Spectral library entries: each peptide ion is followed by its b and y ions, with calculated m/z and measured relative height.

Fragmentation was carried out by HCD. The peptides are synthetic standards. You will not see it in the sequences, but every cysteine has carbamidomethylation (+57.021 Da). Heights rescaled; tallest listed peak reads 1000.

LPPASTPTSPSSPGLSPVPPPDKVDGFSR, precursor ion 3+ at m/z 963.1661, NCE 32
1. 175.119 : 20 = y1
2. 211.144 : 150 = b2
3. 308.197 : 30 = b3
4. 379.234 : 50 = b4
5. 466.241 : 300 = y4
6. 510.759 : 100 = y9++
7. 559.285 : 430 = y10++
8. 567.314 : 70 = b6
9. 581.268 : 40 = y5
10. 607.812 : 1000 = y11++
11. 680.336 : 40 = y6
12. 705.872 : 40 = y13++
13. 749.388 : 60 = y14++
14. 765.414 : 20 = b8
15. 808.431 : 150 = y7
16. 834.441 : 40 = y16++
17. 852.446 : 80 = b9
18. 882.968 : 40 = y17++
19. 923.458 : 40 = y8
20. 926.484 : 20 = y18++
21. 1018.526 : 50 = y20++
22. 1020.511 : 140 = y9
23. 1036.531 : 20 = b11
24. 1117.564 : 160 = y10
25. 1123.563 : 70 = b12
26. 1161.092 : 100 = y23++
27. 1211.616 : 20 = y24++
28. 1214.616 : 630 = y11
29. 1255.132 : 10 = y25++
30. 1277.637 : 50 = b14
31. 1313.685 : 30 = y12
32. 1339.177 : 110 = y27++
33. 1390.721 : 20 = b15
34. 1410.738 : 140 = y13
35. 1477.753 : 30 = b16
36. 1497.770 : 40 = y14
37. 1673.875 : 10 = b18
38. 1764.928 : 20 = y17

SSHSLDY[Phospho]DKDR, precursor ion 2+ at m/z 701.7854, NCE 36
1. 175.119 : 680 = y1
2. 290.146 : 90 = y2
3. 312.130 : 370 = b3
4. 399.162 : 200 = b4
5. 418.241 : 430 = y3
6. 533.268 : 30 = y4
7. 614.753 : 430 = y9++
8. 627.273 : 50 = b6
9. 658.269 : 40 = y10++
10. 776.297 : 340 = y5
11. 891.324 : 380 = y6
12. 1004.408 : 520 = y7
13. 1091.441 : 1000 = y8
14. 1228.499 : 30 = y9

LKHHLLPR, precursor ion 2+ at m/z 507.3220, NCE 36
1. 175.119 : 140 = y1
2. 242.186 : 90 = b2
3. 272.172 : 200 = y2
4. 318.203 : 470 = y5++
5. 379.245 : 50 = b3
6. 385.256 : 180 = y3
7. 386.732 : 640 = y6++
8. 450.780 : 80 = y7++
9. 498.340 : 540 = y4
10. 629.388 : 20 = b5
11. 635.399 : 1000 = y5
12. 772.458 : 400 = y6

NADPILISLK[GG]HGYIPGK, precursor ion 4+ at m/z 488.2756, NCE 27
1. 147.113 : 90 = y1
2. 186.087 : 120 = b2
3. 204.134 : 30 = y2
4. 301.114 : 70 = b3
5. 301.187 : 560 = y3
6. 386.211 : 60 = y7++
7. 398.167 : 120 = b4
8. 405.228 : 100 = y10+++
9. 414.271 : 40 = y4
10. 442.922 : 150 = y11+++
11. 480.617 : 60 = y12+++
12. 507.280 : 120 = y8++
13. 511.251 : 230 = b5
14. 518.312 : 30 = y13+++
15. 550.663 : 560 = y14+++
16. 563.822 : 140 = y9++
17. 577.334 : 10 = y5
18. 589.005 : 70 = y15+++
19. 607.338 : 1000 = y10++
20. 624.335 : 250 = b6
21. 634.356 : 70 = y6
22. 663.880 : 600 = y11++
23. 720.422 : 530 = y12++
24. 771.415 : 70 = y7
25. 776.964 : 60 = y13++
26. 825.490 : 50 = y14++
27. 1013.553 : 10 = y8
28. 1213.669 : 20 = y10

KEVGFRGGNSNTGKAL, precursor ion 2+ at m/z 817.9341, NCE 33
1. 203.139 : 40 = y2
2. 258.145 : 40 = b2
3. 331.234 : 170 = y3
4. 357.213 : 100 = b3
5. 388.255 : 120 = y4
6. 489.303 : 60 = y5
7. 573.786 : 100 = b11++
8. 624.310 : 210 = b12++
9. 652.821 : 240 = b13++
10. 689.365 : 140 = y14++
11. 716.868 : 900 = b14++
12. 752.387 : 1000 = b15++
13. 753.887 : 60 = y15++
14. 945.490 : 70 = b9
15. 1032.522 : 40 = b10
16. 1146.565 : 190 = b11
17. 1247.613 : 100 = b12
18. 1278.655 : 60 = y13
19. 1304.634 : 280 = b13

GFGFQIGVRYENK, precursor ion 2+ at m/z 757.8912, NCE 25
1. 147.113 : 80 = y1
2. 205.097 : 50 = b2
3. 261.156 : 360 = y2
4. 262.119 : 210 = b3
5. 409.187 : 90 = b4
6. 537.246 : 190 = b5
7. 553.262 : 70 = y4
8. 553.801 : 170 = y9++
9. 627.336 : 200 = y10++
10. 650.330 : 210 = b6
11. 655.846 : 540 = y11++
12. 684.838 : 50 = b12++
13. 709.363 : 270 = y5
14. 729.380 : 260 = y12++
15. 806.420 : 50 = b8
16. 808.431 : 70 = y6
17. 865.453 : 1000 = y7
18. 962.521 : 140 = b9
19. 978.537 : 550 = y8
20. 1106.595 : 350 = y9
21. 1254.627 : 430 = b11
22. 1368.670 : 160 = b12

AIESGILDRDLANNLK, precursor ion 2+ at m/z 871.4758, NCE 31
1. 147.113 : 880 = y1
2. 185.128 : 1000 = b2
3. 260.197 : 740 = y2
4. 314.171 : 300 = b3
5. 374.240 : 510 = y3
6. 401.203 : 110 = b4
7. 458.225 : 400 = b5
8. 472.270 : 150 = y8++
9. 488.283 : 430 = y4
10. 535.777 : 60 = b10++
11. 559.320 : 380 = y5
12. 571.309 : 360 = b6
13. 586.325 : 100 = y10++
14. 592.320 : 80 = b11++
15. 627.838 : 110 = b12++
16. 642.867 : 90 = y11++
17. 671.378 : 210 = y12++
18. 672.404 : 560 = y6
19. 684.859 : 390 = b13++
20. 714.894 : 930 = y13++
21. 741.881 : 420 = b14++
22. 779.415 : 870 = y14++
23. 787.431 : 120 = y7
24. 798.423 : 460 = b15++
25. 799.420 : 310 = b8
26. 835.957 : 140 = y15++
27. 943.532 : 540 = y8
28. 955.521 : 110 = b9
29. 1058.559 : 260 = y9
30. 1070.548 : 870 = b10
31. 1171.643 : 460 = y10
32. 1183.632 : 510 = b11
33. 1254.669 : 710 = b12
34. 1284.727 : 110 = y11
35. 1341.749 : 260 = y12
36. 1368.712 : 660 = b13
37. 1428.781 : 320 = y13
38. 1482.755 : 540 = b14
39. 1557.823 : 250 = y14
40. 1595.839 : 270 = b15

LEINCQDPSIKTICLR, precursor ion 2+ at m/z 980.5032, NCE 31
1. 175.119 : 50 = y1
2. 243.134 : 150 = b2
3. 288.203 : 20 = y2
4. 356.218 : 30 = b3
5. 448.234 : 120 = y3
6. 470.261 : 60 = b4
7. 544.318 : 60 = y9++
8. 561.318 : 60 = y4
9. 630.292 : 50 = b5
10. 662.365 : 160 = y5
11. 745.876 : 120 = y12++
12. 758.350 : 30 = b6
13. 790.460 : 170 = y6
14. 802.898 : 280 = y13++
15. 859.440 : 320 = y14++
16. 873.377 : 210 = b7
17. 903.544 : 40 = y7
18. 923.961 : 70 = y15++
19. 990.576 : 30 = y8
20. 1087.629 : 1000 = y9
21. 1170.546 : 10 = b10
22. 1202.656 : 180 = y10
23. 1330.715 : 90 = y11
24. 1399.689 : 30 = b12
25. 1490.745 : 80 = y12
26. 1512.773 : 10 = b13
27. 1604.788 : 40 = y13